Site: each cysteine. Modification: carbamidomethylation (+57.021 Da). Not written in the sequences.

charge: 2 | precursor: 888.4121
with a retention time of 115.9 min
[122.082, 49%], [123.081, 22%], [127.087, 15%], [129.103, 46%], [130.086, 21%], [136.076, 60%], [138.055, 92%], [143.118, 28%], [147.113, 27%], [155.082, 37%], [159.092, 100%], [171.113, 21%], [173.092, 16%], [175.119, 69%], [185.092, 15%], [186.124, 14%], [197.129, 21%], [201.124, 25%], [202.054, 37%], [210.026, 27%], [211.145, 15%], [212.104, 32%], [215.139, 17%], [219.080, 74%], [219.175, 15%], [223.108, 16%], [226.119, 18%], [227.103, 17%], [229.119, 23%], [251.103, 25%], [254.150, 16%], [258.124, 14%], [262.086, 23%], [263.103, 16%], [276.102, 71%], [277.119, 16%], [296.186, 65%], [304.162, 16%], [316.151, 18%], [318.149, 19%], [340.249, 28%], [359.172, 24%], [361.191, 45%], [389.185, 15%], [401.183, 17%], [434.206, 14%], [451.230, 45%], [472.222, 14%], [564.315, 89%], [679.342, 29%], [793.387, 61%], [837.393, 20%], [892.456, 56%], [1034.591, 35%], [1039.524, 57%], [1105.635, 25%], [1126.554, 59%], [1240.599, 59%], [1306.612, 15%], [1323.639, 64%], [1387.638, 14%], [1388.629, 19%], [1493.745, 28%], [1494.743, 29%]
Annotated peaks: 175.119 [y1], 304.162 [y2], 451.230 [y3], 564.315 [y4], 679.342 [y5], 793.387 [y6], 892.456 [y7], 1039.524 [y8], 1126.554 [y9], 1240.599 [y10], 1387.638 [y11], 276.102 [b3], 389.185 [b4], 434.206 [y3-17], 1323.639 [y11-64], 472.222 [b5-64], 361.191 [a4]
What it could be:
  GMSIM[+15.9949]NSFVNDLFER [0.99]
Modifications: oxidation on M5
Calculated monoisotopic mass: 1774.8018 Da
Mass error: +4.4 ppm
Matched intensity: 37%
Cleavages seen: 12 of 14
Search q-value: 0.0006
Precursor neutral mass: 1774.810 Da

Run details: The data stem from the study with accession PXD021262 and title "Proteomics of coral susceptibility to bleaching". The sample: organism: Montipora capitata; material: coral tissue and skeletal matrix. Protein digestion was performed with trypsin. Instrument used: Q Exactive. Fragmentation used: HCD.